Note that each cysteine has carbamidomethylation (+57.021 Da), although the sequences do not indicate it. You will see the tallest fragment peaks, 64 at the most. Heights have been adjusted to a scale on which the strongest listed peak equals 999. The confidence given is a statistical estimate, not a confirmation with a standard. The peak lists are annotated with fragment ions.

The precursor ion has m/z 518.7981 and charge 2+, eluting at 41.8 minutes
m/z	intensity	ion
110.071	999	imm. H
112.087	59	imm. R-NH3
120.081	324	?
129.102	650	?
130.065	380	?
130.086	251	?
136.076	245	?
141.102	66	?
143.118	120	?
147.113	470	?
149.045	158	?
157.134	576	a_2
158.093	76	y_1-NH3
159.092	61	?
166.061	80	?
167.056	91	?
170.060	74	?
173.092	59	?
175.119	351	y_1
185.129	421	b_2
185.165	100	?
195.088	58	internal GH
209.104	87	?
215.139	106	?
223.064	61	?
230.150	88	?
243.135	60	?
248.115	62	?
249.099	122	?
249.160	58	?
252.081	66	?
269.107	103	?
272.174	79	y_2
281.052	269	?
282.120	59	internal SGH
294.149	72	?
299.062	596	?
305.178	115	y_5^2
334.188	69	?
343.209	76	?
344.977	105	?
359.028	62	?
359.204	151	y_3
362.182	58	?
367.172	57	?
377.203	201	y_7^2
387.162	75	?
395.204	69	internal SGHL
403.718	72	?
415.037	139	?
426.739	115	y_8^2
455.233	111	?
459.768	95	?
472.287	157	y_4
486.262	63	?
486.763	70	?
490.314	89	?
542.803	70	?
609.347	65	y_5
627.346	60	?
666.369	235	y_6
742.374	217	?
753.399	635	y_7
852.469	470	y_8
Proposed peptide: AIVSGHLSPR (99%)
Mods: none
Elemental formula: C45H77N15O13
Precursor error: -0.8 ppm
Explained intensity: 43%
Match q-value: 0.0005
Residues whose order the peaks leave open: A1-I2

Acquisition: The sample derives from Dehalobacter restrictus. Digestion protease: trypsin. Instrument and fragmentation method: Orbitrap Exploris 480, HCD.